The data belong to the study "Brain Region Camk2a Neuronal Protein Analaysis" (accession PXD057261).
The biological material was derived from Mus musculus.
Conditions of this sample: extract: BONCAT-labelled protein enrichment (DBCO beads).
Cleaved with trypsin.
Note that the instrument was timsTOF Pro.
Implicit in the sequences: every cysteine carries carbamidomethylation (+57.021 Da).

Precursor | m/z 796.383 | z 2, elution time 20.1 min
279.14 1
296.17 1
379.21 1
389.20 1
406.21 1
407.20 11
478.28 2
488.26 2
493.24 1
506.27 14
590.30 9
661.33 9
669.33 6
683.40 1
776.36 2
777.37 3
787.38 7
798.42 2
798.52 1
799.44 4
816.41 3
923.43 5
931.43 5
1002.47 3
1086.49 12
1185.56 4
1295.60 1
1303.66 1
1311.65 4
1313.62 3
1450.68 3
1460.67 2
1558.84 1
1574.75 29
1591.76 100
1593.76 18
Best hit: [+27.9949]-LHQVYFDAPSCVK, probability 85%
Theoretical neutral mass: 1590.7501 Da | Matched intensity: 75% | Cleavages seen: 10 of 12 | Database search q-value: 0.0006 | Source protein: Synaptophysin (Syp, Q62277) | Position in protein: 77-89 | Species: Mus musculus | Measured neutral mass: 1590.751 Da
Annotation: b2 = 279.14 | a3 = 379.21 | b3-H2O = 389.20 | y3 = 406.21 | b3 = 407.20 | a4 = 478.28 | b4-H2O = 488.26 | y4 = 493.24 | b4 = 506.27 | y5 = 590.30 | y6 = 661.33 | b5 = 669.33 | y7 = 776.36 | precursor-H2O++ = 787.38 | b6 = 816.41 | y8 = 923.43 | b7 = 931.43 | b8 = 1002.47 | y9 = 1086.49 | y10 = 1185.56 | y11-H2O = 1295.60 | y11 = 1313.62 | y12 = 1450.68 | precursor = 1591.76